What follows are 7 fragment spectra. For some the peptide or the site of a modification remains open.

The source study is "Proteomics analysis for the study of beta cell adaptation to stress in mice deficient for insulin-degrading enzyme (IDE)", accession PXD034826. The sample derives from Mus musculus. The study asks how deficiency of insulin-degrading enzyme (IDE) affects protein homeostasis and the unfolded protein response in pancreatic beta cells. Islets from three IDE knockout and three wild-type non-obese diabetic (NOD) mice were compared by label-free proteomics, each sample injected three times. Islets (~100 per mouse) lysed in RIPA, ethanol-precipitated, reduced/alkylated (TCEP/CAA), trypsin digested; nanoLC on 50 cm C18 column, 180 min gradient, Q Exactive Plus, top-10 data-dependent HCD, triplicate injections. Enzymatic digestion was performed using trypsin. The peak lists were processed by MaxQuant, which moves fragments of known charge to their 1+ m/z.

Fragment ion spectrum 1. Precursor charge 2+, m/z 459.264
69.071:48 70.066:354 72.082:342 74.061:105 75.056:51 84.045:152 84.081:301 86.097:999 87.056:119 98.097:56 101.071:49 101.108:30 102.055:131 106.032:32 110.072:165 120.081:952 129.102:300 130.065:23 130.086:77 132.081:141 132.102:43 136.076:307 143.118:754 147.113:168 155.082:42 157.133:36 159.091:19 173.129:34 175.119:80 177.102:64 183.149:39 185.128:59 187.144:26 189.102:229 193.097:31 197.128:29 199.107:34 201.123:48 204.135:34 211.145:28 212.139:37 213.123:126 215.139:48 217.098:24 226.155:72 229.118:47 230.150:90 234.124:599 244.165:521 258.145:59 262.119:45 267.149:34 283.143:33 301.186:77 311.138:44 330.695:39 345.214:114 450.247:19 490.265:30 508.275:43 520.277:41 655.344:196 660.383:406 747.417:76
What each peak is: no ion series assigned
Shortlist: none found

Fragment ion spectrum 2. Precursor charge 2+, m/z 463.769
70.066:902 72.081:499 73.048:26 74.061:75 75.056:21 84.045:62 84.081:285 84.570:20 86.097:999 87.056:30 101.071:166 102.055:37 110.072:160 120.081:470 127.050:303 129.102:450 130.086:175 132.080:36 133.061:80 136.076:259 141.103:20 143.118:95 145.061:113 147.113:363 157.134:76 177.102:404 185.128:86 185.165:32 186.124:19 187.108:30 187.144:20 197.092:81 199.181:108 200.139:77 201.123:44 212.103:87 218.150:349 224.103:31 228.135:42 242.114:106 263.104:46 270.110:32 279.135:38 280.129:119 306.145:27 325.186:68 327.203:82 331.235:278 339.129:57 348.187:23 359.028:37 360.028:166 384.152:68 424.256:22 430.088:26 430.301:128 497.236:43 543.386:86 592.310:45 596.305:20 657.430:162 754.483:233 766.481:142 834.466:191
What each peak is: 147.113 -> y1; 218.150 -> y2; 331.235 -> y3; 430.301 -> y4; 543.386 -> y5; 657.430 -> y6; 754.483 -> y7; 270.110 -> b2; 384.152 -> b3; 497.236 -> b4; 596.305 -> b5; 129.102 -> y1-H2O; 130.086 -> y1-NH3; 200.139 -> y2-H2O; 201.123 -> y2-NH3; 145.061 -> a1; 242.114 -> a2; 157.134 -> internal IA-CO; 185.128 -> internal IA; 212.103 -> internal PN; 228.135 -> internal NI; 325.186 -> internal PNI; 327.203 -> internal NIV; 424.256 -> internal PNIV; 70.066 -> imm P; 72.081 -> imm V; 84.081 -> imm K-NH3; 86.097 -> imm L/I; 87.056 -> imm N
Shortlist:
- [+57.0215]-DPNIVIAK: very likely, 85%
Share of listed intensity explained: 63%; Species: Mus musculus

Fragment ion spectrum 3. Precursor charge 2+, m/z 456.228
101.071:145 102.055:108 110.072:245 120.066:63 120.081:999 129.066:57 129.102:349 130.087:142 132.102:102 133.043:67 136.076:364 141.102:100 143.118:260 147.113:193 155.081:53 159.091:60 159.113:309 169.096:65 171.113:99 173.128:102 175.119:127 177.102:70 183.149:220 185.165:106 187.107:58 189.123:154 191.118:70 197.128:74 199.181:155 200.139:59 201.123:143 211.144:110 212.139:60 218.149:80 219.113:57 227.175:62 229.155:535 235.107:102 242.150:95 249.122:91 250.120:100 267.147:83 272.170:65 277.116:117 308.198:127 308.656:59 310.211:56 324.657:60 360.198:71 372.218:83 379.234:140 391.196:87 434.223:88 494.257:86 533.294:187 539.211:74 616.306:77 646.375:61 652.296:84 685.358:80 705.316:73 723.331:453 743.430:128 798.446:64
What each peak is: 189.123 -> y2; 539.211 -> b5; 652.296 -> b6; 723.331 -> b7; 171.113 -> y2-H2O; 242.150 -> y3-H2O; 705.316 -> b7-H2O
Shortlist:
- DNDPPIAVA: toss-up, 55%

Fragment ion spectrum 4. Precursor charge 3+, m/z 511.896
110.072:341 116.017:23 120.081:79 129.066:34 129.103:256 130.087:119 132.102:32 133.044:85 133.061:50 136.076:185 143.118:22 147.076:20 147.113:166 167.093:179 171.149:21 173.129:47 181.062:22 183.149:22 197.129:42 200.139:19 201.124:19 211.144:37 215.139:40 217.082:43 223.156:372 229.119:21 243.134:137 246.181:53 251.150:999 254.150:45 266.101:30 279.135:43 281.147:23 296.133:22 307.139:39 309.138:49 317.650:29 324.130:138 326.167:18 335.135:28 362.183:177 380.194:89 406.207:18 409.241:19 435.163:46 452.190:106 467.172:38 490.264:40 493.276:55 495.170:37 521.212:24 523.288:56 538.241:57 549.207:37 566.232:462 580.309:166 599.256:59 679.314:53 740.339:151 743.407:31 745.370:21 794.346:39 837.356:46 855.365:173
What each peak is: 147.113 -> y1; 246.181 -> y2; 409.241 -> y3; 523.288 -> y5; 580.309 -> y6; 740.339 -> y7; 855.365 -> y8; 324.130 -> b2; 452.190 -> b3; 566.232 -> b4; 679.314 -> b5; 794.346 -> b6; 129.103 -> y1-H2O; 130.087 -> y1-NH3; 837.356 -> y8-H2O; 435.163 -> b3-NH3; 549.207 -> b4-NH3; 167.093 -> a1; 296.133 -> a2; 538.241 -> a4; 201.124 -> internal ID-CO; 229.119 -> internal ID; 335.135 -> internal GGGY; 110.072 -> imm H; 133.044 -> imm C(cam); 136.076 -> imm Y
Shortlist:
- [+57.0215]-HEQNIDC[+57.0215]GGGYVK: likely, 65%
- H[+57.0215]EQNIDC[+57.0215]GGGYVK: long shot, 5%
These differ only in where the modification sits.

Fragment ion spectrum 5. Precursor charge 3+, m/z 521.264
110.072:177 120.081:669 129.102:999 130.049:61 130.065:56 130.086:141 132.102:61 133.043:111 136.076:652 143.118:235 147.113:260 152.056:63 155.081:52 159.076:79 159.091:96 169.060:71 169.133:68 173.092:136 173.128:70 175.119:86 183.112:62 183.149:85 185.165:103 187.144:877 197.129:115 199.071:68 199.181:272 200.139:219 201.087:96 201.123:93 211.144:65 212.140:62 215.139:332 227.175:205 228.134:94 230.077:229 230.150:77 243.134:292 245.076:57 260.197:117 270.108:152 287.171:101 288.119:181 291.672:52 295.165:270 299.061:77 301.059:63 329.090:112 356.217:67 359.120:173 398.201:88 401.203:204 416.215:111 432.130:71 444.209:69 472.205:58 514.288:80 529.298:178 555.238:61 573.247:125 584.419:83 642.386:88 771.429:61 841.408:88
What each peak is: 147.113 -> y1; 215.139 -> b2; 444.209 -> b4; 573.247 -> b5; 129.102 -> y1-H2O; 130.086 -> y1-NH3; 197.129 -> b2-H2O; 555.238 -> b5-H2O; 187.144 -> a2; 416.215 -> a4
Shortlist:
- TLNDELEIIEGM[+57.0215]K: long shot, 25%
- TLNDELE[+57.0215]IIEGMK: long shot, 5%
- TLNDELEIIE[+57.0215]GMK: long shot, 5%
These differ only in where the modification sits.

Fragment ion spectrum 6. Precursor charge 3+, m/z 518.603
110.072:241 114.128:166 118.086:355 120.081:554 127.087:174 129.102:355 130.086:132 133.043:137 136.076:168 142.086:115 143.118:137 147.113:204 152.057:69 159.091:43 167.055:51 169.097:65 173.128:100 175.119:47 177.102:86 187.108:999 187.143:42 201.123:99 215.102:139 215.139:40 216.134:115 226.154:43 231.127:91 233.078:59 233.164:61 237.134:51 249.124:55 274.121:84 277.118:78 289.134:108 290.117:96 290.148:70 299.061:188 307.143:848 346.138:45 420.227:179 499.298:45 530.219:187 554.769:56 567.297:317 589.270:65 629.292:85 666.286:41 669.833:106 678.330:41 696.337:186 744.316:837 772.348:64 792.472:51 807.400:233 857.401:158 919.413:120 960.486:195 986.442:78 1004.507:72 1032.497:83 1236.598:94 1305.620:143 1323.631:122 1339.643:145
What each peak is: 118.086 -> y1; 960.486 -> b8; 1236.598 -> b10; 1323.631 -> b11; 1305.620 -> b11-H2O; 110.072 -> imm H; 120.081 -> imm F
Shortlist:
- KHVELSHEFESLV: likely, 80%

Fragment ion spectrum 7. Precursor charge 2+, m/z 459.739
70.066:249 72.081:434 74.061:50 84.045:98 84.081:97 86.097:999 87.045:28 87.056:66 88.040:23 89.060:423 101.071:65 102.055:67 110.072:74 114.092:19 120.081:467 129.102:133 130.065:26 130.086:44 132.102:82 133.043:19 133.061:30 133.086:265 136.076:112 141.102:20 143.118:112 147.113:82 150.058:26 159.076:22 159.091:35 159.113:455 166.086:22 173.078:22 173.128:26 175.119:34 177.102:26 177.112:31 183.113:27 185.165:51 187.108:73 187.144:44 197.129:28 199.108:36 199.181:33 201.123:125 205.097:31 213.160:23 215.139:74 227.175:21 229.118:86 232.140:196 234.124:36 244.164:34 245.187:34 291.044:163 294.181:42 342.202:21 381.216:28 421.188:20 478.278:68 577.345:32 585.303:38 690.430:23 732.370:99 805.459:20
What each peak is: 147.113 -> y1; 294.181 -> y2; 381.216 -> y3; 585.303 -> y5; 732.370 -> y6; 187.108 -> b2; 129.102 -> y1-H2O; 130.086 -> y1-NH3; 159.113 -> a2; 72.081 -> imm V; 84.081 -> imm K-NH3; 120.081 -> imm F
Shortlist:
- SVFGFSFK: likely, 65%